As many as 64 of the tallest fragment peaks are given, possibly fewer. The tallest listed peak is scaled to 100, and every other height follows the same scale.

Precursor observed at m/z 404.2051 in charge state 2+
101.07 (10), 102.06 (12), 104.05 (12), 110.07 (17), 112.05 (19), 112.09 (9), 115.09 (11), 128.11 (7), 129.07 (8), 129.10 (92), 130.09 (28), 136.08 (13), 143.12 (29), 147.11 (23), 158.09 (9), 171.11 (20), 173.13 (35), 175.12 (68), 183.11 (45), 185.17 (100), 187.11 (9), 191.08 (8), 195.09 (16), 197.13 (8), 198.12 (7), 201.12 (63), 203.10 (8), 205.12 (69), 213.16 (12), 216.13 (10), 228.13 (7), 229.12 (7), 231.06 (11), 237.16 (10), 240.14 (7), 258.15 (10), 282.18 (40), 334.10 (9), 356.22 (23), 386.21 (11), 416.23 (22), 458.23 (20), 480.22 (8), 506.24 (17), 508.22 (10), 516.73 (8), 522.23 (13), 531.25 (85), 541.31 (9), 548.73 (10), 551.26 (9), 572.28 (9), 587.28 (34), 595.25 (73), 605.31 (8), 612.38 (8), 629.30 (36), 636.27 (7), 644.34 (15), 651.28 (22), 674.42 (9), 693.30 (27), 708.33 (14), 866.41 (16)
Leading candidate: VIDM(+15.99)TGR
Certainty: fairly confident
Modified residues: oxidation on M4; Calculated monoisotopic mass: 806.3956 Da; Precursor error: +0.0 ppm; Explained intensity: 30%; Bond coverage: 4 of 6; Source protein: Tuftelin-interacting protein 11 (TFIP11, Q9UBB9); Residues: 268-274; Taxon: Homo sapiens; Measured neutral mass: 806.396 Da
Fragment assignments:
imm. M: 104.05
imm. R-NH3: 112.09
y1-NH3: 158.09
y1: 175.12
a2: 185.17
b2: 213.16
y4-CH4SO: 416.23
y4: 480.22
y5-CH4SO: 531.25
y5: 595.25
y6-CH4SO: 644.34
y6: 708.33

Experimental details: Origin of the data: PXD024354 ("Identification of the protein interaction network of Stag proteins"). Organism(s): Homo sapiens. Proteins were proteolysed with trypsin. The instrument in this experiment was Q Exactive. These are deconvoluted peaks, so an ion of higher charge, the precursor included, can appear at its 1+ m/z.